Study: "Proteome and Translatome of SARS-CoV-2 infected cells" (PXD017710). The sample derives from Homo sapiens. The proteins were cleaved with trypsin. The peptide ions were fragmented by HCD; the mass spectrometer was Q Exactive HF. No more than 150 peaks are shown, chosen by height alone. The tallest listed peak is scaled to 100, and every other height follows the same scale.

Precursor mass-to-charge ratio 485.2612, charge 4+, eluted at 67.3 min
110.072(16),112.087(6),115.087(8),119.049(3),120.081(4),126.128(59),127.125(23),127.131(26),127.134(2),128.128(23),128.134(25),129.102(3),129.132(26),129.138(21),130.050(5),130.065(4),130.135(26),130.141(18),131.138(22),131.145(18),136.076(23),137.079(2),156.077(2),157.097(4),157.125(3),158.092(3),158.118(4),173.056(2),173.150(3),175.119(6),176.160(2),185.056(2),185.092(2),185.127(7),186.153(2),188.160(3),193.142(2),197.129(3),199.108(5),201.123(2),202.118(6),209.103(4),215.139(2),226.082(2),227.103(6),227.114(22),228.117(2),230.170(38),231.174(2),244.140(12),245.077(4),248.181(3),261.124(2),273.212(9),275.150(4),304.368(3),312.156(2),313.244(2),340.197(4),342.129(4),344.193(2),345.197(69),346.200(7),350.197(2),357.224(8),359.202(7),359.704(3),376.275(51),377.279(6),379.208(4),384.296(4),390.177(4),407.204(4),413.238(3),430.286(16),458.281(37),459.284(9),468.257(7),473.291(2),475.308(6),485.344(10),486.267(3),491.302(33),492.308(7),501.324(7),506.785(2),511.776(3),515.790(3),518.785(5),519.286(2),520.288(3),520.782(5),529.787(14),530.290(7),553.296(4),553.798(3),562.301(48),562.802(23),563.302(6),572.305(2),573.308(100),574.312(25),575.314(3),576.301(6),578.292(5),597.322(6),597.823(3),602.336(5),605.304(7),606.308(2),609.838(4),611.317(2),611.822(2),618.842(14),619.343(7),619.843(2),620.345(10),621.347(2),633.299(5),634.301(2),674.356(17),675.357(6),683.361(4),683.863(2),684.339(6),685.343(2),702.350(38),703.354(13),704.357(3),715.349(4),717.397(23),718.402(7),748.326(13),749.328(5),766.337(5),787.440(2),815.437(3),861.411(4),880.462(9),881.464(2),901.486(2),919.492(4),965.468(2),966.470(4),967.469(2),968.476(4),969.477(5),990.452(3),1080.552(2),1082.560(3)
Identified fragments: 112.087: Imm-R-NH3, 126.128: reporter, 127.125: reporter, 127.131: reporter, 127.134: reporter, 128.128: reporter, 128.134: reporter, 129.132: reporter, 129.138: reporter, 130.135: reporter, 130.141: reporter, 131.138: reporter, 131.145: reporter, 136.076: Imm-Y, 137.079: Imm-Y iso1, 199.108: int. PE-CO, 201.123: int. LS, 227.103: int. PE, 230.170: whole tag, 231.174: whole tag iso1, 244.140: int. SR, 245.077: int. DE, 261.124: int. YP, 342.129: int. PED, 345.197: b1, 346.200: b1 iso1, 350.197: y4-H2O²⁺, 357.224: int. LSR, 359.202: y4²⁺, 359.704: y4²⁺ iso1, 376.275: y1, 377.279: y1 iso1, 407.204: int. SRY, 430.286: a2, 458.281: b2, 459.284: b2 iso1, 473.291: y2-H2O, 486.267: int. ELSR, 491.302: y2, 492.308: y2 iso1, 518.785: y6²⁺, 519.286: y6²⁺ iso1, 520.288: int. LSRY, 520.782: b7-H2O²⁺, 529.787: b7²⁺, 530.290: b7²⁺ iso1, 553.296: y7-H2O²⁺, 553.798: y7-H2O²⁺ iso1, 562.301: y7²⁺, 562.802: y7²⁺ iso1, 563.302: y7²⁺ iso2, 573.308: b3, 574.312: b3 iso1, 575.314: b3 iso2, 602.336: y3-H2O, 609.838: y8-H2O²⁺, 611.317: b8²⁺, 611.822: b8²⁺ iso1, 618.842: y8²⁺, 619.343: y8²⁺ iso1, 619.843: y8²⁺ iso2, 620.345: y3, 621.347: y3 iso1, 674.356: y9-H2O²⁺, 683.361: y9²⁺, 683.863: y9²⁺ iso1, 684.339: b4-H2O, 685.343: b4-H2O iso1, 702.350: b4, 703.354: b4 iso1, 704.357: b4 iso2, 717.397: y4, 718.402: y4 iso1, 787.440: a5, 815.437: b5, 880.462: y5, 881.464: y5 iso1
Top candidate: (tmt)-DLDELSRYPEDK(tmt)
Estimated confidence: 0.99
Alternatives: n/a
Modifications: a TMT 6/10/11-plex tag on the N-terminus and a TMT 6/10/11-plex tag on K12
Error: +0.5 ppm
Organism: Homo sapiens
Neutral mass: 1937.016 Da
Residues the ladder does not order: none